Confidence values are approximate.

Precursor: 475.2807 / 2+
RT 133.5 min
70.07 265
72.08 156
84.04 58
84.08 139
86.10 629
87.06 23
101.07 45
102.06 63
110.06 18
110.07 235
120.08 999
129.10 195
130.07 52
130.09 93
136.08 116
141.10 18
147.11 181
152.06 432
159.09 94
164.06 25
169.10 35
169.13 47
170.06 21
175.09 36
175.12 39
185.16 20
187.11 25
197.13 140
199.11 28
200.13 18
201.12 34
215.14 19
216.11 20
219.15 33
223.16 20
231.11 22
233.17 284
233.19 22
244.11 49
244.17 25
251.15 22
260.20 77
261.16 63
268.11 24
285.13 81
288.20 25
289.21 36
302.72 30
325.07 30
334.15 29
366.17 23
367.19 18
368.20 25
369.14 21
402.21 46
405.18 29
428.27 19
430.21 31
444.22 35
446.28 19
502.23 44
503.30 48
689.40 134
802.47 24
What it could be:
1) FLSVGWLK (99%)
Modified residues: none
Chemical formula: C48H72N10O10
Organism: Caenorhabditis elegans
Measured neutral mass: 948.547 Da
Order taken from the database: F1-L2, S3-V4
Fragment ions:
ion	m/z
immonium V	72.08
immonium K-NH3	84.08
immonium L/I	86.10
immonium F	120.08
y1-H2O	129.10
y1-NH3	130.09
y1	147.11
immonium W	159.09
int(SV-H2O)	169.10
int(SV)	187.11
int(LS)	201.12
int(GW-CO)	216.11
a2	233.17
int(GW)	244.11
y2	260.20
b2	261.16
y3-H2O	428.27
int(SVGW)	430.21
y3	446.28
y4	503.30
y6	689.40

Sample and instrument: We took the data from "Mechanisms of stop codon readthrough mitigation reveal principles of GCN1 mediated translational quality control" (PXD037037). The study's record names Caenorhabditis elegans and Homo sapiens. The proteins underwent trypsin digestion. The spectra come from Q Exactive HF, and fragmentation was by HCD.